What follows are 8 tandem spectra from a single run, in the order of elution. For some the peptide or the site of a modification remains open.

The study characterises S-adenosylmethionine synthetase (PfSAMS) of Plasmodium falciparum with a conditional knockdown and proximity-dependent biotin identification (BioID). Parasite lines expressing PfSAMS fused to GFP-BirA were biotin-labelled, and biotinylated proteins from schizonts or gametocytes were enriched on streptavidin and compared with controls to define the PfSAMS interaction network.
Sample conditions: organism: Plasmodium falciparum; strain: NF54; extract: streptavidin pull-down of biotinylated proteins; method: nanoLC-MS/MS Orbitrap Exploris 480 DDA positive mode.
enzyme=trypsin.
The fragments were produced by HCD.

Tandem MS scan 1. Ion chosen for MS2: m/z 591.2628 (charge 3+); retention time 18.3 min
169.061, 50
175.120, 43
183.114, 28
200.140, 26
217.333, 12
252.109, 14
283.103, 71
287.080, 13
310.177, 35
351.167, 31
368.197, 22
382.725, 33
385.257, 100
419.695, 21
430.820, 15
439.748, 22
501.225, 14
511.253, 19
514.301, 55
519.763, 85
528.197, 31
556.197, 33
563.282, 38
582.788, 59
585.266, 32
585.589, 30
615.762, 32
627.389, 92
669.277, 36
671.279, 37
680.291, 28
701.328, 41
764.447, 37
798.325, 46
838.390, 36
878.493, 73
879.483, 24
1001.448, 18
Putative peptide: QGNIEDNYHNYNYK (90%)
Modifications: none
Molecular formula: C77H106N22O27
Calculated monoisotopic mass: 1770.7598 Da
Order not fixed by the main ion series: Q1-I4, D6-N7, N10-N12, Y13-K14
Ion assignments: b2-NH3+ 169.061, b3-NH3+ 283.103, y2+ 310.177, y5++ 351.167, y6++ 419.695, y7++ 501.225, p-H2O+++ 585.266, p-NH3+++ 585.589, y9++ 615.762, y10-H2O++ 671.279, y10++ 680.291, y5+ 701.328, y6+ 838.390, y7+ 1001.448
Apparently also in the isolation window: GSC[Carbamidomethyl]GGHLEPLR (2+), giving y1+ 175.120, y3+ 385.257, y4+ 514.301, b6+ 556.197, b7+ 669.277, y6+ 764.447, b8+ 798.325, y8+ 878.493

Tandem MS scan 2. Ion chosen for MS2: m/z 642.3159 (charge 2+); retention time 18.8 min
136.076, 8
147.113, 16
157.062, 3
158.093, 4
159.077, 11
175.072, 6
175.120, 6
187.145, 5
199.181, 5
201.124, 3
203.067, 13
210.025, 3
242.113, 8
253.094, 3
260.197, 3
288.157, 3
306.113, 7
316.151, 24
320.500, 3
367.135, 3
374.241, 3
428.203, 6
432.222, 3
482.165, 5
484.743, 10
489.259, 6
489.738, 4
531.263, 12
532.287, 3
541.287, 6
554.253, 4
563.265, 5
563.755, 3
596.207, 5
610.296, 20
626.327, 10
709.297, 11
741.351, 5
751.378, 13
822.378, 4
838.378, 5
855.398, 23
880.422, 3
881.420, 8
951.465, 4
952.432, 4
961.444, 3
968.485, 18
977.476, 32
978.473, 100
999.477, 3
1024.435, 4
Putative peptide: SDIINDHDNIK (99%)
Modifications: none
Molecular formula: C53H86N16O21
Calculated monoisotopic mass: 1282.6153 Da
Order not fixed by the main ion series: S1-D2, H7-D8
Ion assignments: y1+ 147.113, a2+ 175.072, b2+ 203.067, y2+ 260.197, a3+ 288.157, b3+ 316.151, int(NDH) 367.135, y3+ 374.241, y7++ 428.203, int(NDHD) 482.165, y8++ 484.743, y9-H2O++ 532.287, y9++ 541.287, y5+ 626.327, y6+ 741.351, y7-NH3+ 838.378, y7+ 855.398, y8-NH3+ 951.465, y8+ 968.485, b9+ 1024.435
Apparently also in the isolation window: SAM[Oxidation]PEGYVQER (2+), giving b2+ 159.077, y1+ 175.120, b3+ 306.113, y3+ 432.222, y6+ 751.378, y7+ 880.422, y8+ 977.476

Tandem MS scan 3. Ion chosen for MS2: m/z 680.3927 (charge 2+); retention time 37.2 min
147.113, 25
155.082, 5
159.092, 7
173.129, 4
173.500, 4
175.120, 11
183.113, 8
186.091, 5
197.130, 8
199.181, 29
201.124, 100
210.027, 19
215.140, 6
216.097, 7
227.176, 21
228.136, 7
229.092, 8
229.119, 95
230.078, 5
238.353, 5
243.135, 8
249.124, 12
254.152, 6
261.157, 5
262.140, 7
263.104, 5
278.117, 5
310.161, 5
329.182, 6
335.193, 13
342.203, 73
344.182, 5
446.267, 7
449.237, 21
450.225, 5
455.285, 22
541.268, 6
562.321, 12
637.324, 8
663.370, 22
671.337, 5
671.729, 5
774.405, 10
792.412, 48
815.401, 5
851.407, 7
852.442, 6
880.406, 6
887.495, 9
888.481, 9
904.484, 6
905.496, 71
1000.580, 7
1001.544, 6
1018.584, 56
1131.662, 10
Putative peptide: DIILLETLNTSK (99%)
Modifications: none
Molecular formula: C60H106N14O21
Calculated monoisotopic mass: 1358.7657 Da
Order not fixed by the main ion series: D1-I2, T10-S11
Ion assignments: y1+ 147.113, int(TL-H2O) 197.130, int(II-CO) 199.181, a2+ 201.124, int(TL) 215.140, int(NT) 216.097, int(II) 227.176, int(LN) 228.136, b2+ 229.119, int(LE) 243.135, int(TLN) 329.182, y3+ 335.193, b3+ 342.203, int(LET) 344.182, y4+ 449.237, b4+ 455.285, y5+ 562.321, y6+ 663.370, y7-H2O+ 774.405, y7+ 792.412, y8+ 905.496, y9-NH3+ 1001.544, y9+ 1018.584, y10+ 1131.662

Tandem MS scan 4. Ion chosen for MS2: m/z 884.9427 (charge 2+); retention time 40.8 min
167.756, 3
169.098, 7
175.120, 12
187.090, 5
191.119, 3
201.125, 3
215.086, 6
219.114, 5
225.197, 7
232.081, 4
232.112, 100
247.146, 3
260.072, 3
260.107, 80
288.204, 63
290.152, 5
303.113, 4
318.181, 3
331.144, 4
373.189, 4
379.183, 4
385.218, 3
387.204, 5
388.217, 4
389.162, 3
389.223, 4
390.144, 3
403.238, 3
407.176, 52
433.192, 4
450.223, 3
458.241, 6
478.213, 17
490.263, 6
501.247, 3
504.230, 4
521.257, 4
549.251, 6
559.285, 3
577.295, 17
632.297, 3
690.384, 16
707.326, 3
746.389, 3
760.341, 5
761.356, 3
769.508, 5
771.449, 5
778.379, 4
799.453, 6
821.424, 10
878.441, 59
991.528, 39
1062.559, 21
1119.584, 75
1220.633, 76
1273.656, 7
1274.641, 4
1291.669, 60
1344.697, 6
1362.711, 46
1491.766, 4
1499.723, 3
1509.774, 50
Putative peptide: C[Carbamidomethyl]VFAATGALGMLSSDLR (99%)
Modifications: carbamidomethylation on C1
Molecular formula: C75H125N21O24S2
Calculated monoisotopic mass: 1767.8648 Da
Order not fixed by the main ion series: C1-V2, S14-D15
Ion assignments: y1+ 175.120, int(FA-CO) 191.119, int(LS) 201.125, int(FA) 219.114, a2+ 232.112, int(VF) 247.146, b2+ 260.107, y2+ 288.204, int(FAA) 290.152, int(VFA) 318.181, int(ALGM) 373.189, a3+ 379.183, y3-H2O+ 385.218, b3-H2O+ 389.162, b3+ 407.176, b4+ 478.213, y4+ 490.263, a5+ 521.257, b5+ 549.251, y5-H2O+ 559.285, y5+ 577.295, y6+ 690.384, b7+ 707.326, y15-H2O++ 746.389, b8-H2O+ 760.341, y7+ 821.424, y8+ 878.441, y9+ 991.528, y10+ 1062.559, y11+ 1119.584, y12+ 1220.633, y13-H2O+ 1273.656, y13-NH3+ 1274.641, y13+ 1291.669, y14-H2O+ 1344.697, y14+ 1362.711, y15-H2O+ 1491.766, y15+ 1509.774

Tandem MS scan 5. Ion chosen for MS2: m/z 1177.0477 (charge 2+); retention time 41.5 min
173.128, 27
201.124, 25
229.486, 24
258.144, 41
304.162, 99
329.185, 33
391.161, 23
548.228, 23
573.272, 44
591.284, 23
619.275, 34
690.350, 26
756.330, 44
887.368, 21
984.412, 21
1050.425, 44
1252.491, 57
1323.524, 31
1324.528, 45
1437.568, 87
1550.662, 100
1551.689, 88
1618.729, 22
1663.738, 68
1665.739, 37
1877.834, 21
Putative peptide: SLGAFDVLLNASDYMHAEDER (99%)
Modifications: none
Molecular formula: C101H153N27O36S
Calculated monoisotopic mass: 2352.0692 Da
Order not fixed by the main ion series: S1-L2, S12-D13, E18-D19, E20-R21
Ion assignments: a2+ 173.128, b2+ 201.124, b3+ 258.144, y2+ 304.162, b4+ 329.185, int(GAFD) 391.161, y4+ 548.228, b6-H2O+ 573.272, b6+ 591.284, y5+ 619.275, b7+ 690.350, y6+ 756.330, y7+ 887.368, y8+ 1050.425, y10+ 1252.491, y11+ 1323.524, y11+ M+1 1324.528, y12+ 1437.568, y13+ 1550.662, y14+ 1663.738, y16+ 1877.834

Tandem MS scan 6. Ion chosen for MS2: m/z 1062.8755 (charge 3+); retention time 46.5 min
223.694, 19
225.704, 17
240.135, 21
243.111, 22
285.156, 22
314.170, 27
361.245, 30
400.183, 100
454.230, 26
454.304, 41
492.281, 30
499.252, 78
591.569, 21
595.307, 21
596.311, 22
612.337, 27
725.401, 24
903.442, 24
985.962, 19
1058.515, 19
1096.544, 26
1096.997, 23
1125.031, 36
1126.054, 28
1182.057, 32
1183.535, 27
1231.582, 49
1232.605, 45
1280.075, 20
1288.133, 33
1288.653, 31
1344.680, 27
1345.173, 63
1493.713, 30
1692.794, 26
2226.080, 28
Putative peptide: ANVDVIIVNGAISDIAQHFC[Carbamidomethyl]DTNNIMTLK (90%)
Modifications: carbamidomethylation on C20
Molecular formula: C137H224N38O45S2
Calculated monoisotopic mass: 3185.5849 Da
Order not fixed by the main ion series: A1-V3, A11-D14, A16-Q17, H18-I25, T27-K29
Ion assignments: int(NGA) 243.111, b3+ 285.156, int(VDV) 314.170, y3+ 361.245, b4+ 400.183, y4+ 492.281, b5+ 499.252, b6-NH3+ 595.307, b6+ 612.337, y15++ 903.442, y19++ 1096.544, y20++ 1125.031, y21++ 1182.057, y22++ 1231.582, y23++ 1288.133, y24++ 1344.680, y24++ M+1 1345.173, y12+ 1493.713, y14+ 1692.794

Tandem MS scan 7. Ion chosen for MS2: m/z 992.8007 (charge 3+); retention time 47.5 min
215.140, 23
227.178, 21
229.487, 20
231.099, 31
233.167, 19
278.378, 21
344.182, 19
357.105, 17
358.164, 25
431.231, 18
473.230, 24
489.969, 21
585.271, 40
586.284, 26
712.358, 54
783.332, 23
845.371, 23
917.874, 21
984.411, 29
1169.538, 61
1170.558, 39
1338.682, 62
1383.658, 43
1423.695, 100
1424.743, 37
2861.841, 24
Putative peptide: TELELYNEMIEDISENC[Carbamidomethyl]IYDELIK (60%)
Ion assignments: b2+ 231.099, b3+ 344.182, b4+ 473.230, y11+ 1383.658

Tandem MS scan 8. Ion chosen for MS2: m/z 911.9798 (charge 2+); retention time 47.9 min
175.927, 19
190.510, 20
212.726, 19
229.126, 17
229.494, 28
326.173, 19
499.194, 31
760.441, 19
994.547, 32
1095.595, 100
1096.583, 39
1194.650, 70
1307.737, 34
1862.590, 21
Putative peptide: QSNWLVTFSFPDLLR (90%)
Modifications: none
Molecular formula: C86H127N21O23
Calculated monoisotopic mass: 1821.9414 Da
Order not fixed by the main ion series: Q1-W4, F8-S9, F10-R15
Ion assignments: int(PDL) 326.173, b4-NH3+ 499.194, y6+ 760.441, y8+ 994.547, y9+ 1095.595, y10+ 1194.650, y11+ 1307.737